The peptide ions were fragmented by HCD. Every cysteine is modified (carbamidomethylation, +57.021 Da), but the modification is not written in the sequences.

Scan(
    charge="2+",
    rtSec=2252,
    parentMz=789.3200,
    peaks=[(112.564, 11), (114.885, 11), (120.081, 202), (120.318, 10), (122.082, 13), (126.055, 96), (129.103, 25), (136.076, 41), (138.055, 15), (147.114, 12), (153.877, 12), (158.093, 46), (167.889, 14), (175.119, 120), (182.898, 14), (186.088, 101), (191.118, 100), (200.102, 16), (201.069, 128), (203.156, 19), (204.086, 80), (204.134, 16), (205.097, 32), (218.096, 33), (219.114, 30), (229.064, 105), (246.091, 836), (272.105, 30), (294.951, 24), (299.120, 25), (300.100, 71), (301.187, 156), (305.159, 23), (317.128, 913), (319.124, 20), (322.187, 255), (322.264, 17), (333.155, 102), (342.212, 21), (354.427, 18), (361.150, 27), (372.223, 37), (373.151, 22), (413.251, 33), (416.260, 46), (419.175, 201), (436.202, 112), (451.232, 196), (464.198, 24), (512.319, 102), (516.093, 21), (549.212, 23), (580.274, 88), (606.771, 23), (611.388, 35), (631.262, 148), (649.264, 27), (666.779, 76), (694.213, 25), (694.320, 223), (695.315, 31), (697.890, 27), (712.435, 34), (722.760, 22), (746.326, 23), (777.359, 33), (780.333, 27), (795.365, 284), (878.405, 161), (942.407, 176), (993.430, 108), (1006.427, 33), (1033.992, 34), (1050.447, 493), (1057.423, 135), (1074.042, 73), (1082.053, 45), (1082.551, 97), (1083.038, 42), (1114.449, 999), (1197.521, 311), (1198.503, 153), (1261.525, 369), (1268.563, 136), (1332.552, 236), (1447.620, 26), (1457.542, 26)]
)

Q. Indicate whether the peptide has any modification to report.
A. Reportable modification: yes; oxidation on M7.

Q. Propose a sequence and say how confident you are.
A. MNAFGDM[+15.9949]TNEEFR, confident

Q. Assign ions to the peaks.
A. y1 175.119 | y2 322.187 | y3 451.232 | y4 580.274 | y5 694.320 | y6 795.365 | y7 942.407 | y8 1057.423 | y9 1114.449 | y10 1261.525 | y10²⁺ 631.262 | y11 1332.552 | y11²⁺ 666.779 | b2 246.091 | b3 317.128 | b4 464.198 | y1-NH3 158.093 | y2-NH3 305.159 | y6-H2O 777.359 | y7-CH4SO 878.405 | y8-CH4SO 993.430 | y9-CH4SO 1050.447 | y9-NH3²⁺ 549.212 | y10-CH4SO 1197.521 | y11-CH4SO 1268.563 | b2-NH3 229.064 | b3-H2O 299.120 | b3-NH3 300.100 | a2 218.096 | a4 436.202 | internal-NA 186.088 | internal-AF-CO 191.118 | internal-FG 205.097 | internal-AF 219.114 | internal-NAF 333.155 | immonium F 120.081

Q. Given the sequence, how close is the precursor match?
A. m/z (calc) = 789.3216; error = -2.0 ppm.

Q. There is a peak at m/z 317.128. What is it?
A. The peak at m/z 317.128 belongs to b3, i.e. the first 3 residues (MNA), charge 1+.

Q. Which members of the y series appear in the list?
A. y1, y2, y3, y4, y5, y6, y7, y8, y9, y10 and y11.